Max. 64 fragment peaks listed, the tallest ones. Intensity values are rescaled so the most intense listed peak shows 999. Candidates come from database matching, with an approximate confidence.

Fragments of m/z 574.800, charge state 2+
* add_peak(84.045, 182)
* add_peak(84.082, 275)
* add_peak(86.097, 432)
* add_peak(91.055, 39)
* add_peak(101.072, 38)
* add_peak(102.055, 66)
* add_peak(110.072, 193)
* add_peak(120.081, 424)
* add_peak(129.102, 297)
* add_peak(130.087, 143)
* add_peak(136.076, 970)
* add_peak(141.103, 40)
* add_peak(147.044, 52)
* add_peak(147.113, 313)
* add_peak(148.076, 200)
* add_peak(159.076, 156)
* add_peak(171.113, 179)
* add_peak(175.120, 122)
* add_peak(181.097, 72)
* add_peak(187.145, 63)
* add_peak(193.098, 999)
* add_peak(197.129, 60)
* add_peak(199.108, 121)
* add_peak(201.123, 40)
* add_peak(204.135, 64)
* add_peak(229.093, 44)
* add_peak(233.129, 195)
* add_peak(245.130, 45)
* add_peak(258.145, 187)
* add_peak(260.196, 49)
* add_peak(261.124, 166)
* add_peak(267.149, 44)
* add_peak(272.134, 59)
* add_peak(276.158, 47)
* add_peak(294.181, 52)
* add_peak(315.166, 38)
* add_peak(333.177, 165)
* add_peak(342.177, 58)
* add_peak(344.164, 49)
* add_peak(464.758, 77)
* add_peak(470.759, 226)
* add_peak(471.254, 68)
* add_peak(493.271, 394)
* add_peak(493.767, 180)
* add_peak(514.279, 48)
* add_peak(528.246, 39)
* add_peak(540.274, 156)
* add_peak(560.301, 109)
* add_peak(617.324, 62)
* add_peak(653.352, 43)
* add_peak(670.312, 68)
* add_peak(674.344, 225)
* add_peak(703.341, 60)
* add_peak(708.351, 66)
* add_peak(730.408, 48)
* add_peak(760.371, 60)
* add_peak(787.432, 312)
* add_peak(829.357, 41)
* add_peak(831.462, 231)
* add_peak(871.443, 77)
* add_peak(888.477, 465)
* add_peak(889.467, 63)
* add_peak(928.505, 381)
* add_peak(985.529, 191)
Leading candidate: YPTLNNLE[+57.0215]K
P(correct): 75%
Peaks accounted for:
- imm. K-17, 84.08
- imm. L/I, 86.10
- y1-18, 129.10
- y1-17, 130.09
- imm. Y, 136.08
- y1, 147.11
- int(PT-28), 171.11
- int(PT-18), 181.10
- int(PT), 199.11
- int(NN), 229.09
- a2, 233.13
- b2, 261.12
- y2-18, 315.17
- y2, 333.18
- int(LNN), 342.18
- b3-18, 344.16
- y8^2, 493.27
- int(PTLNN), 540.27
- y4, 560.30
- y5, 674.34
- b6, 703.34
- y6, 787.43
- y7, 888.48
- y8, 985.53

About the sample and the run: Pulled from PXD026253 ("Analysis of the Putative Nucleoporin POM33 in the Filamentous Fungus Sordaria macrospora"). Species sampled: Sordaria macrospora. Protein digestion was performed with trypsin. The spectra were recorded on Q Exactive HF. Note that fragments of known charge are reported as if singly charged.